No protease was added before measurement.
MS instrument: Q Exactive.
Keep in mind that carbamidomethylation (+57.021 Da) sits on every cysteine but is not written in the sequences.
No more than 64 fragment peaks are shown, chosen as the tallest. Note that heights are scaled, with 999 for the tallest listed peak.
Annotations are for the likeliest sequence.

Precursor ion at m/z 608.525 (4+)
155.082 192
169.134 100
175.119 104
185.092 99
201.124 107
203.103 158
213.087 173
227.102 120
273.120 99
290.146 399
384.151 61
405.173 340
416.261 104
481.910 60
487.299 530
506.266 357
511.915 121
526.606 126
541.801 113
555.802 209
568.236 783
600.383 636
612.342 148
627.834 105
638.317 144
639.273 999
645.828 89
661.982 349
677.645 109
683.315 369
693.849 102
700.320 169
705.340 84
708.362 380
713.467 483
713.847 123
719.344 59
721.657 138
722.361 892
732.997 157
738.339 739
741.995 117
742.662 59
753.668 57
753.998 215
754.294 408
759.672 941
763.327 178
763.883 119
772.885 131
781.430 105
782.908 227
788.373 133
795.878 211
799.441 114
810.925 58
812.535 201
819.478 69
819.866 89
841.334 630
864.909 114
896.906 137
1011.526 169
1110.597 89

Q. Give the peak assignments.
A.
* 290.146 = y2 +RD
* 405.173 = y3 +D
* 568.236 = y4 +Y
* 639.273 = y5 +A
* 754.294 = y6 +D
* 841.334 = y7 +S
* 683.315 = y17(3+)
* 721.657 = y18(3+) +D
* 759.672 = y19(3+) +N
* 155.082 = b2 +GP
* 384.151 = b4 +ND
* 638.317 = b11(2+)
* 722.361 = b13(2+) +PA
* 481.910 = b13(3+)
* 795.878 = b14(2+) +M(ox)
* 896.906 = b16(2+) +SD
* 273.120 = y2-NH3
* 713.847 = b13-NH3(2+)

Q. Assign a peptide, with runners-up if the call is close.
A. GPNDERFGVRFPAM(ox)SDAYDRD, 99%